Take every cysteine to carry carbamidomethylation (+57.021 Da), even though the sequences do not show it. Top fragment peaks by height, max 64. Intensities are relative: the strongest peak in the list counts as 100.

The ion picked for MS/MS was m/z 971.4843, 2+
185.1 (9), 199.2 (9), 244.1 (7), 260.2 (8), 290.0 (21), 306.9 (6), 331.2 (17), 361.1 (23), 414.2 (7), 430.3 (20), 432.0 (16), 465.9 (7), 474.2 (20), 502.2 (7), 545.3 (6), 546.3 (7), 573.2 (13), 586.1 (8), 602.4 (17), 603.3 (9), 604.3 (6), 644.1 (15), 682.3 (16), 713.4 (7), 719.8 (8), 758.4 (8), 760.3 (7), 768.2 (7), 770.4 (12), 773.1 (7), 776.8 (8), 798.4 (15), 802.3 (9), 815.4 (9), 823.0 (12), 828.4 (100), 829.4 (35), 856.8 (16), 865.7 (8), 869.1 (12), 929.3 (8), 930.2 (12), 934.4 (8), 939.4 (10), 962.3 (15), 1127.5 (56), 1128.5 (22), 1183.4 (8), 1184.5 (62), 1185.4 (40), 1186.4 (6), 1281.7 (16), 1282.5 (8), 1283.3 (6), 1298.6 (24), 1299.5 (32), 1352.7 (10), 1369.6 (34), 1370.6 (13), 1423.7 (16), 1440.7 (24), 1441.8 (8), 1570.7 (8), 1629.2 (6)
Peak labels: 260.2 y2+, 331.2 y3+, 430.3 y4+, 602.4 y6+, 828.4 y8+, 1127.5 y11+, 1184.5 y12+, 1298.6 y13+, 1369.6 y14+, 1440.7 y15+, 865.7 y17++, 502.2 b4+, 573.2 b5+, 758.4 b7+, 815.4 b8+, 713.4 y7-H2O+, 1281.7 y13-NH3+, 1423.7 y15-NH3+, 798.4 b8-NH3+, 185.1 a2+, 474.2 a4+, 962.3 precursor-H2O++, 603.3 y6+ isotope, 829.4 y8+ isotope, 1128.5 y11+ isotope, 1185.4 y12+ isotope, 1282.5 y13-NH3+ isotope, 1370.6 y14+ isotope, 1441.8 y15+ isotope
First choice: LVCEAANGPTTPEGDVALK [almost certain, 99%]
Modified residues: only the fixed ones
Elemental formula: C82H136N22O30S
Monoisotopic mass: 1940.9513 Da
Mass error: +1.4 ppm
Protein: Glutamate dehydrogenase (gluD, D6GU59)
Protein's organism: Filifactor alocis
Precursor neutral mass: 1940.954 Da
Residues the ladder does not order: L1-V2, C3-E4, P9-T11, P12-E13, G14-D15, L18-K19

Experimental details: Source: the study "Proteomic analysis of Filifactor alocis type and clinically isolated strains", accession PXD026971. The sample material stems from Filifactor alocis. Recorded for this sample: material: cells; medium: fastidious anaerobe agar; time: 3 days; extract: tryptic digest (PreOmics iST). For digestion, trypsin was used. The fragmentation method was HCD, and the measurements were made on Orbitrap Fusion. Fragment m/z values are accurate only to about 0.5.